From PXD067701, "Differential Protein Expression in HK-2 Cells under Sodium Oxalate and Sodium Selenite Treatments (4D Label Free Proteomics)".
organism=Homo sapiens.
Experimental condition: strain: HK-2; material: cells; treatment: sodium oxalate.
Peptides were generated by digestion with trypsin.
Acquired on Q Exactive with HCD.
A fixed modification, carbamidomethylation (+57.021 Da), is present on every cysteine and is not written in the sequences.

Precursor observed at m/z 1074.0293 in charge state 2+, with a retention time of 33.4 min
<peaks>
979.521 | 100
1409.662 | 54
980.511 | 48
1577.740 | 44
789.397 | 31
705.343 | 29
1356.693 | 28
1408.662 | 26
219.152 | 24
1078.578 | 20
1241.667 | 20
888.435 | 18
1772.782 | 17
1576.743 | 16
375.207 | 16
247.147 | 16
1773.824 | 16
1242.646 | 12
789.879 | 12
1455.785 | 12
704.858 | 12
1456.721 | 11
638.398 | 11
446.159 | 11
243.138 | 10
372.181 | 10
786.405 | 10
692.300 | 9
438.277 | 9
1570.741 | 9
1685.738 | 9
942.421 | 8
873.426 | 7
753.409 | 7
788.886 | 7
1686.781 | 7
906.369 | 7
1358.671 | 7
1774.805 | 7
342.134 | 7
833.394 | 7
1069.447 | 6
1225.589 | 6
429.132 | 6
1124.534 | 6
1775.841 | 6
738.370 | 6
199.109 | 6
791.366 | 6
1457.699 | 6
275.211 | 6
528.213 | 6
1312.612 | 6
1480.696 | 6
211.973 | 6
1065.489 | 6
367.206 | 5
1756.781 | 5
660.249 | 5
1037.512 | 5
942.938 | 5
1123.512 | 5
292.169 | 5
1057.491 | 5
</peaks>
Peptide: LEEPTPAPSTSYSPQ[+0.9840]ADSLR, 0.75
Observed mass: 2146.044 Da
Peak annotations:
m/z 1037.512: y9
m/z 1124.534: y10
m/z 1225.589: y11
m/z 1312.612: y12
m/z 1409.662: y13
m/z 705.343: y13++
m/z 1480.696: y14
m/z 1577.740: y15
m/z 789.397: y15++
m/z 1775.841: y17
m/z 888.435: y17++
m/z 243.138: b2
m/z 372.181: b3
m/z 738.370: b7
m/z 1457.699: b14
m/z 1772.782: b17
m/z 1065.489: parent-NH3++